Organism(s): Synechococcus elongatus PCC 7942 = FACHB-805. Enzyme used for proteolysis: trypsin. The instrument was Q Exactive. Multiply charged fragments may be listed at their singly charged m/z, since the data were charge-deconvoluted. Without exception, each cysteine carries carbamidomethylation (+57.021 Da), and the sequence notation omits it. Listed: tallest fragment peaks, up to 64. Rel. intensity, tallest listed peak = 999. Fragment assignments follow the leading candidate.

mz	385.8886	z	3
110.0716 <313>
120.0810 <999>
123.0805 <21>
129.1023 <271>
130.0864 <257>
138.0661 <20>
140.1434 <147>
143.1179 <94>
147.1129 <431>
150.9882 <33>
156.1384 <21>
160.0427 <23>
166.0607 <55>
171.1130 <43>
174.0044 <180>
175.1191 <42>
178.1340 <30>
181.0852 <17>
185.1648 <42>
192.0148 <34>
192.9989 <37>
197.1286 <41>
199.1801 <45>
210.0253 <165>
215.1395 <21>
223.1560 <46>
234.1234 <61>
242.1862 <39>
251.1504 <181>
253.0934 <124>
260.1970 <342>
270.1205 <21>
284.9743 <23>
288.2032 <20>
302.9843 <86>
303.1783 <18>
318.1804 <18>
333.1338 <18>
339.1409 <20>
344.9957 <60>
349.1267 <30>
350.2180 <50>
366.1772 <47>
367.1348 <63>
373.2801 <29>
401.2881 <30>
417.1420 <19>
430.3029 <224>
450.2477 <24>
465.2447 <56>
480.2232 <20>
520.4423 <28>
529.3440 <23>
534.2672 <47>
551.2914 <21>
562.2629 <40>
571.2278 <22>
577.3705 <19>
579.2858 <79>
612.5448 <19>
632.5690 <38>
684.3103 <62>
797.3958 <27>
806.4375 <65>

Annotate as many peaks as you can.
147.1129 -> y1 +K, 260.1970 -> y2 +I, 373.2801 -> y3 +I, 430.3029 -> y4 +G, 577.3705 -> y5 +F, 806.4375 -> y7 +DN, 350.2180 -> b3 +VLH, 465.2447 -> b4 +D, 579.2858 -> b5 +N, 129.1023 -> y1-H2O, 130.0864 -> y1-NH3, 242.1862 -> y2-H2O, 562.2629 -> b5-NH3, 185.1648 -> a2, 551.2914 -> a5, 143.1179 -> GI-CO internal, 171.1130 -> GI internal, 223.1560 -> LH-CO internal, 251.1504 -> LH internal, 253.0934 -> HD internal, 318.1804 -> FGI internal, 366.1772 -> LHD internal, 367.1348 -> HDN internal, 110.0716 -> imm H, 120.0810 -> imm F

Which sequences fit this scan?
VLHDNFGIIK
Probability: 0.99
Alternative assignments: none